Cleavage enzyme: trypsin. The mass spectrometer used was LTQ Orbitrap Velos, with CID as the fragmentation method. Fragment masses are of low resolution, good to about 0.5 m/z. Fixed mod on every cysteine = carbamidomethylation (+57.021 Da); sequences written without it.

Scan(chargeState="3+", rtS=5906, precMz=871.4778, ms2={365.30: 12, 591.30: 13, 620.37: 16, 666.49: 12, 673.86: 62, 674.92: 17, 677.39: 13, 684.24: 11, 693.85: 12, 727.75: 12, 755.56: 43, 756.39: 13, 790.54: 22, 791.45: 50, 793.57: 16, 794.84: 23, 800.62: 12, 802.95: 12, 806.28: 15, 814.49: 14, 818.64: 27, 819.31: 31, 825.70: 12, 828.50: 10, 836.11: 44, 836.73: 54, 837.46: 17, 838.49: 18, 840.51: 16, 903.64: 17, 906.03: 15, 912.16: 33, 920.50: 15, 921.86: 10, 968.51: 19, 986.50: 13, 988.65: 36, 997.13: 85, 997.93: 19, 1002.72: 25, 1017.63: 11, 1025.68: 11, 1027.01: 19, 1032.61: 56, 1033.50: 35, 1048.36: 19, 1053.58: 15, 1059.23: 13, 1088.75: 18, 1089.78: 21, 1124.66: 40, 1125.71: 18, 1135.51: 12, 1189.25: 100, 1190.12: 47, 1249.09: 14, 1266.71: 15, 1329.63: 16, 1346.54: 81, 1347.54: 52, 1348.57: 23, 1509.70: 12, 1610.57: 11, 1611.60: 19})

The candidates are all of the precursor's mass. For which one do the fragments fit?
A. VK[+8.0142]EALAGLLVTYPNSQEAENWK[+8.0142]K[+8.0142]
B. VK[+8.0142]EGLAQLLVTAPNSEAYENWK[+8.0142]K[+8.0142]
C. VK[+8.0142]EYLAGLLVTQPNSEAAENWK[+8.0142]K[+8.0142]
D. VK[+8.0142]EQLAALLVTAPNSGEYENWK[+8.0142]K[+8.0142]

Candidate A.

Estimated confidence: 0.99
Ion assignments:
m/z 1189.25: y21^2
m/z 997.13: y17^2
m/z 1346.54: y11
m/z 673.86: y11^2
m/z 1032.61: y18^2
m/z 1347.54: y11 13C
m/z 791.45: y6
m/z 755.56: y12^2
m/z 1124.66: y20^2
m/z 912.16: y15^2
m/z 1002.72: b10 or b19-H2O^2
m/z 790.54: b8
m/z 968.51: y16^2
m/z 1048.36: y8
m/z 903.64: b9
m/z 620.37: b6
m/z 920.50: y7
m/z 1266.71: b12
m/z 806.28: y13^2
m/z 591.30: y4
m/z 677.39: b7
m/z 1509.70: y12
m/z 1135.51: y9
m/z 365.30: b3